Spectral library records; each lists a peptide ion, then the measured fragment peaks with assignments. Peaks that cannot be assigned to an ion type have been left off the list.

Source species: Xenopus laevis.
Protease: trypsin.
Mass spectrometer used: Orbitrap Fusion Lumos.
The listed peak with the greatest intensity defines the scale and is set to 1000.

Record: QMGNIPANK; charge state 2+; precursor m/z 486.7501
101.071 | 92 a1 / 129.102 | 348 y1-H2O / 147.112 | 158 y1
172.072 | 169 int(GN) / 232.112 | 156 a2 / 243.080 | 108 b2-NH3
261.155 | 221 y2 / 283.138 | 130 int(PAN) / 332.193 | 190 y3
412.221 | 125 y4-NH3 / 413.160 | 93 b4-H2O / 414.145 | 156 b4-NH3
429.245 | 1000 y4 / 477.744 | 458 p-H2O^2 / 526.242 | 112 b5-H2O
527.232 | 191 b5-NH3 / 542.329 | 84 y5 / 713.391 | 307 y7
Estimated confidence: confident

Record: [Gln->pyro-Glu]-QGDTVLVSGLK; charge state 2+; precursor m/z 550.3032
129.102 | 124 y1-H2O / 147.112 | 192 y1 / 367.125 | 286 b4-H2O
385.135 | 387 b4 / 404.251 | 339 y4 / 466.194 | 220 b5-H2O
484.206 | 138 b5 / 503.320 | 280 y5 / 616.401 | 1000 y6
715.471 | 195 y7
Estimated confidence: confident

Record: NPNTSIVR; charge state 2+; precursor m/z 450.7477
175.119 | 822 y1 / 184.108 | 287 a2 / 195.077 | 290 b2-NH3
212.103 | 475 b2 / 274.187 | 635 y2 / 309.120 | 195 b3-NH3
385.217 | 379 y7-NH3^2 / 387.272 | 467 y3 / 393.728 | 471 y7^2
474.306 | 693 y4 / 575.352 | 1000 y5 / 689.393 | 669 y6
Estimated confidence: confident